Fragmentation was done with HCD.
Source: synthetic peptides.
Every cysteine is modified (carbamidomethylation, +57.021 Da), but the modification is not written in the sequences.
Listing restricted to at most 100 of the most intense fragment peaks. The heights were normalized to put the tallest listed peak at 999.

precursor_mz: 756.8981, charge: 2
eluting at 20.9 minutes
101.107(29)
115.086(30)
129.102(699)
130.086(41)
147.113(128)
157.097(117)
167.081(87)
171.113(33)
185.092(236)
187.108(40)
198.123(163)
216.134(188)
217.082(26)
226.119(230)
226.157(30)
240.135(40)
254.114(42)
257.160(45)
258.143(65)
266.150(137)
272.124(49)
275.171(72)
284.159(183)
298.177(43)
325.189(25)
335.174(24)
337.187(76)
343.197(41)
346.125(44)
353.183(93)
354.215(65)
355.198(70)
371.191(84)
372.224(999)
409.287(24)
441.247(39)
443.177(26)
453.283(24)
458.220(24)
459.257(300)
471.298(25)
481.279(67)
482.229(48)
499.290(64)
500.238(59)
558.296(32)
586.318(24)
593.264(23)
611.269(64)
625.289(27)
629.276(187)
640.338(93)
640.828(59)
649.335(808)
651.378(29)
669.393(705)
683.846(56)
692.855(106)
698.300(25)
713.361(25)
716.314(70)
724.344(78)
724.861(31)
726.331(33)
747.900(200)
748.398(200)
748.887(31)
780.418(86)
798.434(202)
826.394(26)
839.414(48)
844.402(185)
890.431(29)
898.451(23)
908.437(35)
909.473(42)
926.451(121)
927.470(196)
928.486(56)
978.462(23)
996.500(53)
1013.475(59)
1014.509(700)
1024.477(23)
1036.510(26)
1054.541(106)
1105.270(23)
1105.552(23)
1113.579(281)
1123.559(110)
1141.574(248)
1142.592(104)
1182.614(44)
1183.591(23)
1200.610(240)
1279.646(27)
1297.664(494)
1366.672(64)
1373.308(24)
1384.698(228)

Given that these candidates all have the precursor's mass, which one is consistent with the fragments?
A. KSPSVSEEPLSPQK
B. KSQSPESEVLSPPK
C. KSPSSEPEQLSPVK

KSPSVSEEPLSPQK, candidate A.

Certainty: 0.99
Marked peaks: 101.107 (a_1); 129.102 (y_1-H2O); 130.086 (y_1-NH3); 147.113 (y_1); 157.097 (internal-SP-CO); 167.081 (internal-SP-H2O); 185.092 (internal-SP); 187.108 (internal-SV); 198.123 (b_2-H2O); 216.134 (b_2); 217.082 (internal-SE); 226.119 (internal-PQ); 254.114 (internal-SPS-H2O); 257.160 (y_2-H2O); 258.143 (y_2-NH3); 266.150 (internal-PSV-H2O); 272.124 (internal-SPS); 275.171 (y_2); 284.159 (internal-PSV); 298.177 (internal-PLS); 346.125 (internal-SEE); 354.215 (y_3-H2O); 355.198 (y_3-NH3); 371.191 (internal-SPSV); 372.224 (y_3); 441.247 (y_4-H2O); 443.177 (internal-SEEP); 459.257 (y_4); 481.279 (b_5-H2O); 499.290 (b_5); 500.238 (internal-PSVSE); 586.318 (b_6); 629.276 (internal-PSVSEE); 640.828 (y_12-NH3^2); 649.335 (y_12^2); 651.378 (y_6-H2O); 669.393 (y_6); 683.846 (b_13^2); 692.855 (y_13^2); 747.900 (precursor-H2O^2); 748.398 (precursor-H2O^2 iso1); 780.418 (y_7-H2O); 798.434 (y_7); 826.394 (b_8-H2O); 844.402 (b_8); 909.473 (y_8-H2O); 927.470 (y_8); 996.500 (y_9-H2O); 1014.509 (y_9); 1054.541 (b_10); 1113.579 (y_10); 1123.559 (b_11-H2O); 1141.574 (b_11); 1183.591 (y_11-NH3); 1200.610 (y_11); 1279.646 (y_12-H2O); 1297.664 (y_12); 1384.698 (y_13)